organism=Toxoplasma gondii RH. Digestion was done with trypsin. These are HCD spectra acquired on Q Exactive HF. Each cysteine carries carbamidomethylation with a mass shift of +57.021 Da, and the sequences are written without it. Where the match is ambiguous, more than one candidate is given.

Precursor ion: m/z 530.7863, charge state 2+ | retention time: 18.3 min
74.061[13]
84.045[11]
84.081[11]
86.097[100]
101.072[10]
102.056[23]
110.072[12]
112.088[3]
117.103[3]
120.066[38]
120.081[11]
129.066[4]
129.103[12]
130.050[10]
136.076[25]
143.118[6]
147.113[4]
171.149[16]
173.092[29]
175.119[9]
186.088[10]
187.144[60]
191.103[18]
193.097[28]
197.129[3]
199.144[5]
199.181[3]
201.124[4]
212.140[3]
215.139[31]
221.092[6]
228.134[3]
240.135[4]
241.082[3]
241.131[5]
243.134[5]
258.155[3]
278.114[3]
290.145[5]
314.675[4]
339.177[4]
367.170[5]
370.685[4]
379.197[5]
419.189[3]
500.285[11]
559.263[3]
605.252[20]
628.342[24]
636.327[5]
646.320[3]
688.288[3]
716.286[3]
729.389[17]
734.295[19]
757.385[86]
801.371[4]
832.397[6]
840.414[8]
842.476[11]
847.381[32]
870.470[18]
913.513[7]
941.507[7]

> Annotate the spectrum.
120.066  y1 +T
191.103  y2 +A
258.155  b2 +TR
500.285  b4 +LE
628.342  b5 +Q
314.675  b5^2
757.385  b6 +E
379.197  b6^2
870.470  b7 +I
941.507  b8 +A
102.056  y1-H2O
173.092  y2-H2O
241.131  b2-NH3
370.685  b6-NH3^2
74.061  a1
729.389  a6
842.476  a7
913.513  a8
215.139  int LE-CO
243.134  int LE
84.045  imm E-H2O
86.097  imm L/I
101.072  imm Q
112.088  imm R-NH3

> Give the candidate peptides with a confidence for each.
TRLEQEIAT
Estimated probability: 99%
Other candidates: none